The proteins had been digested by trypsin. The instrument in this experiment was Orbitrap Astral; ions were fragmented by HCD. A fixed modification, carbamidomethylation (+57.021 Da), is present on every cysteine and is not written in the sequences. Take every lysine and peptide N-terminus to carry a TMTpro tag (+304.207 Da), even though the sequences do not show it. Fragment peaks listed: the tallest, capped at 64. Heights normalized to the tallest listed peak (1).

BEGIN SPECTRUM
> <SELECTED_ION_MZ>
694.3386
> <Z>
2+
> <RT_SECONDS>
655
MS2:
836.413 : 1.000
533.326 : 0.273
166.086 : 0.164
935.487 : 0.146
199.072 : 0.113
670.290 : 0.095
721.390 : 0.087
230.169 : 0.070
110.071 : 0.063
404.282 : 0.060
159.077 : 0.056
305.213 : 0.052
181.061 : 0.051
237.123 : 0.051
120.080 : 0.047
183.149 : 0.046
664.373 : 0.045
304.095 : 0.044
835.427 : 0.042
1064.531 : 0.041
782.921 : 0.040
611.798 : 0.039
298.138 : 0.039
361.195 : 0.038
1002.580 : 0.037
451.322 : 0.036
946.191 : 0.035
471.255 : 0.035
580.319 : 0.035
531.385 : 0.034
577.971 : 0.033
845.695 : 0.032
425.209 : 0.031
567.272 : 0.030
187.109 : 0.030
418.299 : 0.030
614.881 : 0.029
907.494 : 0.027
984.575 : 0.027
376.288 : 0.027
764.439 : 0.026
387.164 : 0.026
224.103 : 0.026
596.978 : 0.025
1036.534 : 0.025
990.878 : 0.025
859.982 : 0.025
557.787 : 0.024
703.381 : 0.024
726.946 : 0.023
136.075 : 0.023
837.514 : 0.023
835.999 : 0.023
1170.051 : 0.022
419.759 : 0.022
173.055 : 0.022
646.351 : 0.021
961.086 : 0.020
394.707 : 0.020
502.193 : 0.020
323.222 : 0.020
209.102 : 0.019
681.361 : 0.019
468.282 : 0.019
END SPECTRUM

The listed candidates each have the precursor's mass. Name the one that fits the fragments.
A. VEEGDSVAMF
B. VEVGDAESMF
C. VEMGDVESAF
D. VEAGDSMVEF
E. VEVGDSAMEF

Candidate C, VEMGDVESAF. b and y ions matched in the spectrum: 3 for A, 3 for B, 9 for C, 3 for D and 3 for E.

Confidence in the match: 99%
Annotation:
mz,ion
120.080,immonium F
159.077,int. SA
166.086,y1
173.055,int. GD
237.123,y2
304.095,int. MGD
305.213,cleaved tag
376.288,a1
404.282,b1
533.326,b2
646.351,b3-H2O
664.373,b3
703.381,b4-H2O
721.390,b4
836.413,b5
907.494,a6
935.487,b6
1036.534,a7
1064.531,b7